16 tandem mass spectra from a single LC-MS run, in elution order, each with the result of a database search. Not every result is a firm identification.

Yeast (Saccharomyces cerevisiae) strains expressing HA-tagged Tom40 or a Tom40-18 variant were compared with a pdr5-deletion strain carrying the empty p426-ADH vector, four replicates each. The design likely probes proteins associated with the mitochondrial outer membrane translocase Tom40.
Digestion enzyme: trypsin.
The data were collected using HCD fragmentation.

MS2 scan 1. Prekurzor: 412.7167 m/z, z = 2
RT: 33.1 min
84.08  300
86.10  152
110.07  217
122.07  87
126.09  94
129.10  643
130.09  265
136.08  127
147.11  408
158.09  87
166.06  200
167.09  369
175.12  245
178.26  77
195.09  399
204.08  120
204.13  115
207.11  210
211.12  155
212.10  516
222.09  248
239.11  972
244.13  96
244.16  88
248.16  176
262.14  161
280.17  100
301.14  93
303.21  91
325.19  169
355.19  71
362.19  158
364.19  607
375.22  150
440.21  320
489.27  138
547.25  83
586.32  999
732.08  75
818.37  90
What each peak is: y5 586.32, b2 239.11, y1-H2O 129.10, internal PN 212.10, y1 147.11, internal PNID 440.21, imm. K-NH3 84.08, y1-NH3 130.09, imm. H 110.07, internal PNI 325.19, y2 262.14, y6++ 362.19, a2 211.12, imm. L/I 86.10, y3 375.22, y4 489.27, y2-H2O 244.13
Match: THPNIDK
Confidence: 99%
Other contenders: none in contention
PTMs: none | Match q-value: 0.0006

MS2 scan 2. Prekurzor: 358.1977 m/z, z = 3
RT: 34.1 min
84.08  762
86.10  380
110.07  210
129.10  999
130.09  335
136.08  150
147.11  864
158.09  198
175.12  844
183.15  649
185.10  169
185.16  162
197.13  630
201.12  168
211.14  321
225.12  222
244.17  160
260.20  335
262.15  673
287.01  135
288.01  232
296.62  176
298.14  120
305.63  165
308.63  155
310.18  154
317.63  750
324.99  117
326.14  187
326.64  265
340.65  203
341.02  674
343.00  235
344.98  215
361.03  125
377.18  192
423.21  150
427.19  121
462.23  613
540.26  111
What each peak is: y1-H2O 129.10, y1 147.11, imm. K-NH3 84.08, y1-NH3 130.09, b2-NH3 211.14, imm. H 110.07, y2 310.18, imm. Y 136.08, y7++ 423.21, y4 540.26
Match: KVPAHTEYK
Confidence: 99%
Other contenders: none in contention
PTMs: none | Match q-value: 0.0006

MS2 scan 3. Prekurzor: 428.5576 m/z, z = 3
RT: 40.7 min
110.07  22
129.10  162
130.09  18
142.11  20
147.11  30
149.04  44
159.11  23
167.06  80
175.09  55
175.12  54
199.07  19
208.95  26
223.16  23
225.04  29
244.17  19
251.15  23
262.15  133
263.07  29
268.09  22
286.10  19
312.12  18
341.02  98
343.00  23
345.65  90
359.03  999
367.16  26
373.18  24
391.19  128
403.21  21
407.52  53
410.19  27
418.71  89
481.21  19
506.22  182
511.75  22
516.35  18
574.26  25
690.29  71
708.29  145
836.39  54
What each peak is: y1-H2O 129.10, y1 147.11, b2 251.15, a2 223.16, imm. H 110.07, b4 481.21, y1-NH3 130.09, y4 516.35
Match: IHDDESALQKK
Confidence: 90%
Other contenders: none in contention
PTMs: none | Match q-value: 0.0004

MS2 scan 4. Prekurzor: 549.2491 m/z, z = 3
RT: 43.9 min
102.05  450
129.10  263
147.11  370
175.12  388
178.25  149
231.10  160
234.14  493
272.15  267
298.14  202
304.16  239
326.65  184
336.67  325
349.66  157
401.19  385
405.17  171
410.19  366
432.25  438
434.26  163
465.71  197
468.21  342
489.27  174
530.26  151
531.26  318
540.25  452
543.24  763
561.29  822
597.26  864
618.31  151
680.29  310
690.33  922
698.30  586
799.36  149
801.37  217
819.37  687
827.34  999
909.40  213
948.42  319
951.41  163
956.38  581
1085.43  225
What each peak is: b7 827.34, y5 690.33, b5 597.26, y4 561.29, precursor-H2O+++ 543.24, y6 819.37, b6 698.30, b8 956.38, imm. E 102.05, y3 432.25, y1 175.12, y6-H2O++ 401.19, y6++ 410.19, b4 468.21, y5-H2O++ 336.67, y7 948.42, b6-H2O 680.29, y4-H2O++ 272.15, y2 304.16, b9 1085.43, y6-H2O 801.37, y7-H2O++ 465.71, b7-H2O++ 405.17, internal ET 231.10, b6++ 349.66
Match: (-17.03)-QRAEETEEEEKER
Confidence: 99%
Other contenders: none in contention
PTMs: cyclisation to pyroglutamate on the N-terminus | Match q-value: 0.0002

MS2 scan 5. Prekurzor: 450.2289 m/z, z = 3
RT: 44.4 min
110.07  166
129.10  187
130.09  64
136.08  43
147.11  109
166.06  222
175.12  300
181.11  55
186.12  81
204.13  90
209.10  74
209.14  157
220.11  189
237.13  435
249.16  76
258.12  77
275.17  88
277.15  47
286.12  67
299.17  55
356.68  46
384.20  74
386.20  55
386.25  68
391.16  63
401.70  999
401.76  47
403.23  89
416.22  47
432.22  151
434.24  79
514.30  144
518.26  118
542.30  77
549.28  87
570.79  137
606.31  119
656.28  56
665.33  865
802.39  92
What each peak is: y1 175.12, imm. H 110.07, y9++ 570.79, y10++ 606.31, b2 209.10, a2 181.11, y4++ 299.17, y5++ 356.68
Match: HASILDDEHRR
Confidence: 98%
Other contenders: none in contention
PTMs: none | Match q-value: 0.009

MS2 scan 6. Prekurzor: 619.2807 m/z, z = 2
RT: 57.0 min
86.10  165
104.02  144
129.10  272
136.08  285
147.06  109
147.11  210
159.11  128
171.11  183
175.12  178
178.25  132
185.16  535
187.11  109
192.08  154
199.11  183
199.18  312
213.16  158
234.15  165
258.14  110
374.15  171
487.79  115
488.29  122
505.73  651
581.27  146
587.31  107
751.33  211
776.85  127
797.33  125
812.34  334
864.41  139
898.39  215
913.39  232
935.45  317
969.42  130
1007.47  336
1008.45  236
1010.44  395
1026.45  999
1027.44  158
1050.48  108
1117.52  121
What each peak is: y8 935.45, y1-H2O 129.10, y6 751.33, y1 147.11, b3 374.15, imm. L/I 86.10, y7 864.41, a1 147.06
Match: C[+71.0371]QALTENEMK
Confidence: 90%
Other contenders: none in contention

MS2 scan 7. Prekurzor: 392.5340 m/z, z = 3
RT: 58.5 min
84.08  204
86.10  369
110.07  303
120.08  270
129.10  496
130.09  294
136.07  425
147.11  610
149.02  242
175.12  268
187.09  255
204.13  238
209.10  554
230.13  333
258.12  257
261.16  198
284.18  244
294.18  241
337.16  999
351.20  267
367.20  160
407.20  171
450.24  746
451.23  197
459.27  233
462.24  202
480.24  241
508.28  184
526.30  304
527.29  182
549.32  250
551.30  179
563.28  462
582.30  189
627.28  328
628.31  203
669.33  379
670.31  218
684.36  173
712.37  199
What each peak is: b3 337.16, b4 450.24, y1 147.11, b2 209.10, y1-H2O 129.10, imm. L/I 86.10, y5 627.28, imm. H 110.07, y1-NH3 130.09, imm. F 120.08, y3 351.20, b5 549.32, y2 294.18, y4 480.24, imm. K-NH3 84.08, y4-H2O 462.24
Match: AHQLVM(+15.99)EGFK
Confidence: 99%
Other contenders: none in contention
PTMs: oxidation on M6 | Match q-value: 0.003

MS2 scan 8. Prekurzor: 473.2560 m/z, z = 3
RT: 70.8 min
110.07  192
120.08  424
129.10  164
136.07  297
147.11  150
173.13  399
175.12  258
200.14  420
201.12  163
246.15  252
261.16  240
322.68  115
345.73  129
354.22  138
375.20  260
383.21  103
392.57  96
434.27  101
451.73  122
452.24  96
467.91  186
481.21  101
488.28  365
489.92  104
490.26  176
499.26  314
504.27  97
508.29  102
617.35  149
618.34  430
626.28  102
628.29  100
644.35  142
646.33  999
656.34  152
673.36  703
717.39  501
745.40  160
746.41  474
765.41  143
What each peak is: b6 646.33, y6 673.36, b2-NH3++ 120.08, y4 488.28, b5 499.26, y3 375.20, y1 175.12, y2 246.15, b7 745.40, y6-NH3 656.34
Match: RVEGGFVGQIEAR
Confidence: 99%
Other contenders: none in contention
PTMs: none | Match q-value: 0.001

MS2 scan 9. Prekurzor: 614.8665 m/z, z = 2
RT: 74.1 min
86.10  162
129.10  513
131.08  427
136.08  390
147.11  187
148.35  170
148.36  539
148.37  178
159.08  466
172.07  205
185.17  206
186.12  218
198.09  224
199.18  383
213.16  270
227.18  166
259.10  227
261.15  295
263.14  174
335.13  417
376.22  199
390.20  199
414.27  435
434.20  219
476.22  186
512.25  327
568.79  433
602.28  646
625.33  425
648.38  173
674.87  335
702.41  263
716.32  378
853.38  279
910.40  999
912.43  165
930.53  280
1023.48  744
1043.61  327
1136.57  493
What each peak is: y9 1043.61, y8 930.53, y6 702.41, b2 186.12, imm. L/I 86.10
Match: GKLEVTIIEAR
Confidence: 90%
Other contenders: none in contention
PTMs: none | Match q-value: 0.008

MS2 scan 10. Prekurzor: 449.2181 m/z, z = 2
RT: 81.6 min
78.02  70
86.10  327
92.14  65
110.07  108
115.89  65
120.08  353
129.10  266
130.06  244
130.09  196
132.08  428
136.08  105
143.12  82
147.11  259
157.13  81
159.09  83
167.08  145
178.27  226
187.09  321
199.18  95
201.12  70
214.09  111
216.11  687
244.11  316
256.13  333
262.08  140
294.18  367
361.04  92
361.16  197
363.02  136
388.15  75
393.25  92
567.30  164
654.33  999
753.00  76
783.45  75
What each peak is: y5 654.33, a2 216.11, y2 294.18, imm. F 120.08, b2 244.11, y1-H2O 129.10, y1 147.11, internal SC[+71.0371]V 361.16, y1-NH3 130.09, y4 567.30, internal SC[+71.0371] 262.08, y3 393.25, imm. W 159.09
Match: GWSC[+71.0371]VFK
Confidence: 90%
Other contenders: none in contention

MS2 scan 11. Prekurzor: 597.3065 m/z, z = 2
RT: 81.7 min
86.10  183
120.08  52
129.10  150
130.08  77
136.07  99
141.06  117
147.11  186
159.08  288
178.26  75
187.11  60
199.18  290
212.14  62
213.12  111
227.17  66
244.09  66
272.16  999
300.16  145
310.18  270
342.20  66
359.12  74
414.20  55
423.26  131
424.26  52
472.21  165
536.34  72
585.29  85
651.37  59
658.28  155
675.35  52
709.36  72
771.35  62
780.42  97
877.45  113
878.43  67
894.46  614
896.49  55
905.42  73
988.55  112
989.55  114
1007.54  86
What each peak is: a3 272.16, y7 894.46, internal TG 159.08, y5-NH3++ 310.18, y1 147.11, imm. L/I 86.10, internal EENV 472.21, b3 300.16, y3 423.26, internal TG-H2O 141.06, imm. Y 136.07, y1-NH3 130.08, internal EN 244.09, b7 771.35
Match: (+42.01)-VTGEENVYLK
Confidence: 80%
Other contenders: none in contention

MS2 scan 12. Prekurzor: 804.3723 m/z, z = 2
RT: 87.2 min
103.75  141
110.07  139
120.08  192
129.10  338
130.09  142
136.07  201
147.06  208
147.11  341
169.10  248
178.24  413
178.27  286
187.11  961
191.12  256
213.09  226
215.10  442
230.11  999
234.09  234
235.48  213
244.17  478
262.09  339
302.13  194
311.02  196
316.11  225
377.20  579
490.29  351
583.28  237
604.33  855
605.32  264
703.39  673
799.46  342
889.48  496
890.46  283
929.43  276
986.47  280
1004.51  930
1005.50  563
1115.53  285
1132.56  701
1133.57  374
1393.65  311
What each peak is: a2 187.11, y8 1004.51, y5 604.33, y9 1132.56, y6 703.39, y3 377.20, y7 889.48, b2 215.10, y4 490.29, y1 147.11, internal SC[+71.0371] 262.09, y1-H2O 129.10, y11 1393.65, y9-NH3 1115.53, y8-H2O 986.47, internal SC[+71.0371]-CO 234.09, y1-NH3 130.09
Match: DVSC[+71.0371]QDWVNLTEK
Confidence: 90%
Other contenders: none in contention

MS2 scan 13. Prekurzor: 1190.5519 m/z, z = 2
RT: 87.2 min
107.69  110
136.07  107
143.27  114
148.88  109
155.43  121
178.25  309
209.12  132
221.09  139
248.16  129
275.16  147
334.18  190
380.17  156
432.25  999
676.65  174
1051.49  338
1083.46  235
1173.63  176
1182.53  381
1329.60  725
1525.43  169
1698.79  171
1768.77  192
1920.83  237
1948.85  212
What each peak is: y4 432.25, b11 1329.60, b10 1182.53, y10 1051.49, b9 1083.46, b17 1948.85, b16-NH3 1768.77, y2 248.16, imm. Y 136.07
Match: (-17.03)-QVDDEDRLEVFPANSSYPSTK
Confidence: 90%
Other contenders: none in contention
PTMs: cyclisation to pyroglutamate on the N-terminus | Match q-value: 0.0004

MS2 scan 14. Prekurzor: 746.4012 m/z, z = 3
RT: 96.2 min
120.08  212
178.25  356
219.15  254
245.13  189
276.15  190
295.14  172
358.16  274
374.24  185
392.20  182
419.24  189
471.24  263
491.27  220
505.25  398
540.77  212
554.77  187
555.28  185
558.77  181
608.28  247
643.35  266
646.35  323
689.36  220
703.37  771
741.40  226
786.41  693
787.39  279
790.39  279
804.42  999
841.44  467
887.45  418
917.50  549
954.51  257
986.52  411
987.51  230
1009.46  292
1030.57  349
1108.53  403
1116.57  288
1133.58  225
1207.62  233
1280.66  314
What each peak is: y9 804.42, y8 703.37, y9-H2O 786.41, y10 917.50, b9 1108.53, y11 1030.57, y7 646.35, b8 1009.46, y9-NH3 787.39, b10 1207.62, imm. F 120.08, b9++ 554.77, y4 374.24
Match: M(+15.99)KFTLEDQVVLITGGSQGLGK
Confidence: 90%
Other contenders: none in contention
PTMs: oxidation on M1 | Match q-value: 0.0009

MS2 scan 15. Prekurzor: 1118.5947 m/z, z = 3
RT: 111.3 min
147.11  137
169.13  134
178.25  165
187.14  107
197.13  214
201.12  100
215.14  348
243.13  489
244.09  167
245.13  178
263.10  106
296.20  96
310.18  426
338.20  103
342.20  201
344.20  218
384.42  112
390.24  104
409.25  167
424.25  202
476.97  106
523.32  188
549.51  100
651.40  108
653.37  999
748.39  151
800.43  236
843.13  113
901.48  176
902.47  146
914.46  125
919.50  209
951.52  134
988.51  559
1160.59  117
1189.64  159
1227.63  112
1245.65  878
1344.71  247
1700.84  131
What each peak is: y5 653.37, y11 1245.65, y8 988.51, b2 243.13, y2 310.18, a2 215.14, y12 1344.71, y6 800.43, internal PFV 344.20, internal VP 197.13, internal PVLN 424.25, b3 342.20, internal PVLNV 523.32, internal FP 245.13, y7 901.48, internal DQ 244.09, y3 409.25, y1 147.11, internal VP-CO 169.13, y11-H2O 1227.63, internal FD 263.10, internal SL 201.12, internal VPV 296.20
Match: EIVPVLNVNQATIFDIDQVGSLSTFPFVYK
Confidence: 90%
Other contenders: none in contention
PTMs: none | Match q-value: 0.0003

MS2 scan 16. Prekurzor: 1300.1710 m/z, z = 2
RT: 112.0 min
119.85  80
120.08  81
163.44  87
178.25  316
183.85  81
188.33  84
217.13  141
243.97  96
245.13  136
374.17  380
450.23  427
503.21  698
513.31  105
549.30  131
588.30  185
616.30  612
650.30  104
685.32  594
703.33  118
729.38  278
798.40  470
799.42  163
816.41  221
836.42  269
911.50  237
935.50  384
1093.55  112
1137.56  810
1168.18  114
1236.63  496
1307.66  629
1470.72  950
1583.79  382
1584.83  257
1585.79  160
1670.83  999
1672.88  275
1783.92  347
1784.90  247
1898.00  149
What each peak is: y15 1670.83, y13 1470.72, y10 1137.56, internal PFEE 503.21, y12 1307.66, internal PFEEL 616.30, b6-H2O 685.32, y11 1236.63, b7-H2O 798.40, y4 450.23, y8 935.50, y14 1583.79, internal PFE 374.17, y16 1783.92, internal PFEELI 729.38, y7 836.42, b8-H2O 911.50, b7 816.41, internal PF-CO 217.13, internal PF 245.13, y5 549.30, b6 703.33, imm. F 120.08
Match: SIPFEELISLYAVSDVC[+71.0371]LVSSTR
Confidence: 90%
Other contenders: none in contention